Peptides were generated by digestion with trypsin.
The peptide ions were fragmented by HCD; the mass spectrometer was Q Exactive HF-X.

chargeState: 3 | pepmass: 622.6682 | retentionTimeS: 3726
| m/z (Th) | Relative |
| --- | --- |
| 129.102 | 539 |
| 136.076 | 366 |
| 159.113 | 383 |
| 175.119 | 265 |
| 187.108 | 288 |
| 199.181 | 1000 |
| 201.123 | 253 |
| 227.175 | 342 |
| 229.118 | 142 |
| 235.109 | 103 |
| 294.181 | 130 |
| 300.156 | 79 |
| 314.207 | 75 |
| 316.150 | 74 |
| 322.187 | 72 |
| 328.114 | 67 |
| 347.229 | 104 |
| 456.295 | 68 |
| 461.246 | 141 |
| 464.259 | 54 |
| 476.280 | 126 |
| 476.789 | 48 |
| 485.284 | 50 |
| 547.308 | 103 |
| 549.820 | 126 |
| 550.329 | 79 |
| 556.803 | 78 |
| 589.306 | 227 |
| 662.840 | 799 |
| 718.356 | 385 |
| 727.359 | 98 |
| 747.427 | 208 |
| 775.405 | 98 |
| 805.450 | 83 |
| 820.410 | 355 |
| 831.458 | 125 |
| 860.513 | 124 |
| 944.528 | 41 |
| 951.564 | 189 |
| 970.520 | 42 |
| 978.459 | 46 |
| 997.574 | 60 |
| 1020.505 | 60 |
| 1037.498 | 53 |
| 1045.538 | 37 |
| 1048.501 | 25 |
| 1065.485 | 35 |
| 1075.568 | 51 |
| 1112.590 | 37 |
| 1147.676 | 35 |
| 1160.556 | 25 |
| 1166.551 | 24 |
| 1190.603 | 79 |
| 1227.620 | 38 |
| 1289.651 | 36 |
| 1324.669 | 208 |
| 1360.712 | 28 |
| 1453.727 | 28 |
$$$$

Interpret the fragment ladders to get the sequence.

Charge 3+ and m/z 622.6682 put the neutral mass of the precursor at 1864.983 Da.

y series, C-terminal end first, starting from the mass of water plus a proton (19.018):
y 347.229: +328.211 = a gap of unknown composition
y 476.280: +129.051 = E
y 547.308: +71.028 = A
y 747.427: +200.119 = a gap that fits L/I + S, or T + V (order open)
y 860.513: +113.086 = L/I
y 997.574: +137.061 = H
y 1112.590: +115.016 = D
y 1227.620: +115.030 = D
y 1324.669: +97.049 = P
y 1453.727: +129.058 = E
MH+ exceeds the last y ion by 412.26, corresponding to a gap of unknown composition

For the b series, read from the N-terminus and start from a proton (1.007):
b2 227.175: +226.168 = tentatively L/I + L/I
b3 314.207: +87.032 = S

Between the cleavages of b 314.207 and y 1453.727, by the precursor mass: 99.06 = V

Sequence with mass gaps: [226.168 Da]SVEPDDHL[200.119 Da]AE[328.211 Da]. Each L may be isoleucine.

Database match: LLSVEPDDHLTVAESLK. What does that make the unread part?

LL weighs 226.168, for the gap of 226.168.
TV weighs 200.116, for the gap of 200.119.
SLK weighs 328.211, for the gap of 328.211.
The whole peptide comes to 1864.978 Da, against 1864.983 measured.

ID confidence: 99%
What each peak is:
* 347.229 = y3 +SLK
* 476.280 = y4 +E
* 547.308 = y5 +A
* 747.427 = y7 +TV
* 860.513 = y8 +L
* 997.574 = y9 +H
* 1112.590 = y10 +D
* 556.803 = y10++
* 1227.620 = y11 +D
* 1324.669 = y12 +P
* 662.840 = y12++
* 1453.727 = y13 +E
* 727.359 = y13++
* 820.410 = y15++ +SV
* 227.175 = b2 +LL
* 314.207 = b3 +S
* 129.102 = y1-H2O
* 718.356 = y13-H2O++
* 199.181 = a2
* 159.113 = int(SV-CO)
* 187.108 = int(SV)
* 201.123 = int(LS)
* 229.118 = int(VE)
* 300.156 = int(VAE)
* 316.150 = int(SVE)
* 328.114 = int(PDD)